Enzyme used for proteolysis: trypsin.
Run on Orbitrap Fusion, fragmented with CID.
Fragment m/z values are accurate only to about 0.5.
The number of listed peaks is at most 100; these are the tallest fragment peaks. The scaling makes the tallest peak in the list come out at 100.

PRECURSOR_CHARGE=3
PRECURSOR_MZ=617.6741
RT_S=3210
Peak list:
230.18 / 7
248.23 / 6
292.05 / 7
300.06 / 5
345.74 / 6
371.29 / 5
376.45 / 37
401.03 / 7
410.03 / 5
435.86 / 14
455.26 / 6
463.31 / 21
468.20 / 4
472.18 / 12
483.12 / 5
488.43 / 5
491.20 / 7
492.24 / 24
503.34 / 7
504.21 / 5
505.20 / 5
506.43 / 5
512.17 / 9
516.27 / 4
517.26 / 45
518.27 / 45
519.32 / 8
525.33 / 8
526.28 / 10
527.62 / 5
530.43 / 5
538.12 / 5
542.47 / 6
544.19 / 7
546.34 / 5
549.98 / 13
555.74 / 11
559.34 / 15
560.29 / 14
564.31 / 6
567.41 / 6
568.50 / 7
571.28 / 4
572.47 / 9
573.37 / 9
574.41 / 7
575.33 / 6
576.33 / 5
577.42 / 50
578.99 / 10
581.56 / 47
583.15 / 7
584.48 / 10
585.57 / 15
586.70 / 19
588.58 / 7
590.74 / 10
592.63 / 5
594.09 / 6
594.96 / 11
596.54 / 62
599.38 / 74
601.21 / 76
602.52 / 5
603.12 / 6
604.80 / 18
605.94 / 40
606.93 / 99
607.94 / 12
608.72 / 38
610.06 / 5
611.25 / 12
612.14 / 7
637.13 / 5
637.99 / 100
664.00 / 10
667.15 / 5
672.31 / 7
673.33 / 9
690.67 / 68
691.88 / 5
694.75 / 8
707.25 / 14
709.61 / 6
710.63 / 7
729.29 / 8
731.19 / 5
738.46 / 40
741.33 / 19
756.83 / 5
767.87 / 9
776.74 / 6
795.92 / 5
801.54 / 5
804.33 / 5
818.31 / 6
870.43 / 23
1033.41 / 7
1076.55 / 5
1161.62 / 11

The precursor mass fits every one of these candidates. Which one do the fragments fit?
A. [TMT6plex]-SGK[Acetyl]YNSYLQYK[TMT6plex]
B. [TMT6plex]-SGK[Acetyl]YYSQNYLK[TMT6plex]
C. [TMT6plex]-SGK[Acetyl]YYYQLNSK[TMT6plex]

Option: C; peptide: [TMT6plex]-SGK[Acetyl]YYYQLNSK[TMT6plex]. b and y ion matches: 10 for A, 9 for B and 21 for C.

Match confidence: very high
Fragment matches: 376.45 y1 | 435.86 b5²⁺ | 463.31 y2 | 517.26 b6²⁺ | 526.28 b3-H2O | 559.34 y3-H2O | 572.47 b7-H2O²⁺ | 577.42 y3 | 581.56 b7²⁺ | 637.99 b8²⁺ | 690.67 y4 | 707.25 b4 | 738.46 b10²⁺ | 767.87 y10²⁺ | 870.43 b5 | 1033.41 b6 | 1161.62 b7